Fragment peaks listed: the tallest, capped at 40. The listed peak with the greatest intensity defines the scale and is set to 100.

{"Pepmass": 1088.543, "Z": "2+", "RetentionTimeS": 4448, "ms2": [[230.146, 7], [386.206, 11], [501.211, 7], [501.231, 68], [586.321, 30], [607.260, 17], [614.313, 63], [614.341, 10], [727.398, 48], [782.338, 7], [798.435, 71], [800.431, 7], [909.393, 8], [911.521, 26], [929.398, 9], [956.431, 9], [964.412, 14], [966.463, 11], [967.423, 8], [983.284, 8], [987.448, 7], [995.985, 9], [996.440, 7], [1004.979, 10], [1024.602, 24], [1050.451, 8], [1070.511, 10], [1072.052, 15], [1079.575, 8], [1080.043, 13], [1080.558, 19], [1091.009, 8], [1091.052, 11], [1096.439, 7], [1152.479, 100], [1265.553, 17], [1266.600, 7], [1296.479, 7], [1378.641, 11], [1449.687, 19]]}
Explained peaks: 607.26: y5; 964.41: y8; 1152.48: y10; 1265.55: y11; 1378.64: y12; 1449.69: y13; 386.21: b3; 501.23: b4; 614.31: b5; 727.40: b6; 798.44: b7; 911.52: b8; 1024.60: b9; 230.15: a2; 586.32: a5; 1080.04: precursor-NH3^2
Proposed peptide: (cam)-SLQDIIAILGMDELSEEDK, probability 75%; else anything else, probability 25%

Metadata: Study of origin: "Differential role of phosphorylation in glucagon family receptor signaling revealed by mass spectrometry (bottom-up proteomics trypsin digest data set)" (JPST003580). The sample comes from Homo sapiens. For digestion, trypsin was used.